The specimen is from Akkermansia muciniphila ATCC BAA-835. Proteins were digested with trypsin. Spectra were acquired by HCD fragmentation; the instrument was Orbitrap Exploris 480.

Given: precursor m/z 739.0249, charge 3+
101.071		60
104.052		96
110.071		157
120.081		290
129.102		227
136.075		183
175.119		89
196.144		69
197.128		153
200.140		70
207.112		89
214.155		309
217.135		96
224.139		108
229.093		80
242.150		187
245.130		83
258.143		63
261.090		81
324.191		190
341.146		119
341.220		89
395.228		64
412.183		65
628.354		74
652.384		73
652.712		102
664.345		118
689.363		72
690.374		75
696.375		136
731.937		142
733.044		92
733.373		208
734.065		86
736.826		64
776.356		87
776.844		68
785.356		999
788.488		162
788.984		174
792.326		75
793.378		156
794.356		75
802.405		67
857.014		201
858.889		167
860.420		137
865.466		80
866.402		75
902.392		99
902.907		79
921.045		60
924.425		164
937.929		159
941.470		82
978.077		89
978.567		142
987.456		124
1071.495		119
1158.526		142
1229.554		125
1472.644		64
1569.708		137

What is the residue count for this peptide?
Peptide length = 20 residues.

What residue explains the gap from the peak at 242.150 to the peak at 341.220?
The gap amounts to 99.070; the matching residue is valine (V) at residue mass 99.068.

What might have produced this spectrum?
QLVASFPGGEASFMETMREK
How sure: confident
Runners-up: -

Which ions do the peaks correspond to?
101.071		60 a1+
104.052		96 Imm-M
110.071		157 unassigned
120.081		290 Imm-F
129.102		227 y1-H2O+
136.075		183 unassigned
175.119		89 unassigned
196.144		69 unassigned
197.128		153 unassigned
200.140		70 unassigned
207.112		89 unassigned
214.155		309 a2+
217.135		96 internal FP-CO
224.139		108 b2-H2O+
229.093		80 unassigned
242.150		187 b2+
245.130		83 internal FP
258.143		63 y2-H2O+
261.090		81 internal ME
324.191		190 b3-NH3+
341.146		119 internal PGGE
341.220		89 b3+
395.228		64 b4-NH3+
412.183		65 internal PGGEA
628.354		74 unassigned
652.384		73 unassigned
652.712		102 unassigned
664.345		118 y5+
689.363		72 unassigned
690.374		75 unassigned
696.375		136 unassigned
731.937		142 unassigned
733.044		92 unassigned
733.373		208 unassigned
734.065		86 unassigned
736.826		64 y13++
776.356		87 y6-NH3+
776.844		68 y14-NH3++
785.356		999 y14++
788.488		162 unassigned
788.984		174 unassigned
792.326		75 unassigned
793.378		156 y6+
794.356		75 unassigned
802.405		67 unassigned
857.014		201 unassigned
858.889		167 y15++
860.420		137 unassigned
865.466		80 unassigned
866.402		75 unassigned
902.392		99 y16++
902.907		79 unassigned
921.045		60 unassigned
924.425		164 y7+
937.929		159 y17++
941.470		82 unassigned
978.077		89 unassigned
978.567		142 unassigned
987.456		124 y18++
1071.495		119 y8+
1158.526		142 y9+
1229.554		125 y10+
1472.644		64 y13+
1569.708		137 y14+